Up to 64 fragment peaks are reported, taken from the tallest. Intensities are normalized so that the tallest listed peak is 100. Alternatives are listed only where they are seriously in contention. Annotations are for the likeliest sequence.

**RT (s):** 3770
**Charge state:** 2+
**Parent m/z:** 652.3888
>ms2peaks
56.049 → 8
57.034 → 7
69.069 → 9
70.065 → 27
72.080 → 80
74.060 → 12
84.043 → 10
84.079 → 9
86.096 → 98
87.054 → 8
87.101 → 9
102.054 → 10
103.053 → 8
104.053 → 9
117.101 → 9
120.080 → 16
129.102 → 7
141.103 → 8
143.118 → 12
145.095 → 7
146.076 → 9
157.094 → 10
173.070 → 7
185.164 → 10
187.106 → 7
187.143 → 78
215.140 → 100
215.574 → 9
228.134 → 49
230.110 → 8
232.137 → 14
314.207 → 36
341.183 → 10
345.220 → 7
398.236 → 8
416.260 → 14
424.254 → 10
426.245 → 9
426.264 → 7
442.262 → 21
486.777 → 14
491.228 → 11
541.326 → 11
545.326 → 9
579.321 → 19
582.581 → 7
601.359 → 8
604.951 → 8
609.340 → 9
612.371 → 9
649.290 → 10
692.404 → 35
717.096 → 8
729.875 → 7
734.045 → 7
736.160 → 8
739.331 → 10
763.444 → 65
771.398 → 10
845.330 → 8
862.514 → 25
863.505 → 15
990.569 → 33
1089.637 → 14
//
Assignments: 232.137 y2; 345.220 y3; 416.260 y4; 579.321 y5; 692.404 y6; 763.444 y7; 862.514 y8; 990.569 y9; 1089.637 y10; 545.326 y10^2; 215.140 b2; 314.207 b3; 442.262 b4; 541.326 b5; 612.371 b6; 424.254 b4-H2O; 74.060 a1; 187.143 a2; 228.134 VQ internal; 398.236 VQVA internal; 72.080 V immonium; 84.043 Q-NH3 immonium; 86.096 L/I immonium; 87.101 L/I immonium+i
Ranked matches:
1) TLVQVAIYALGR (99%)
Modifications: none | Formula: C60H102N16O16 | Calculated monoisotopic mass: 1302.7660 Da | Precursor error: -2.2 ppm | Share of listed intensity explained: 67% | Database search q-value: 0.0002 | Protein match: Cholesterol side-chain cleavage enzyme, mitochondrial (CYP11A1, P05108) | Position in protein: 413-424 | Organism: Homo sapiens | Observed mass: 1302.763 Da

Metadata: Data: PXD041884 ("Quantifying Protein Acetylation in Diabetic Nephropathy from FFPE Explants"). Origin (species): Homo sapiens. Experimental condition: material: kidney explant tissue (formalin-fixed paraffin-embedded); clinical group: diabetic kidney disease. The proteins were cleaved with trypsin. Measured on 6550 iFunnel Q-TOF LC/MS (CID).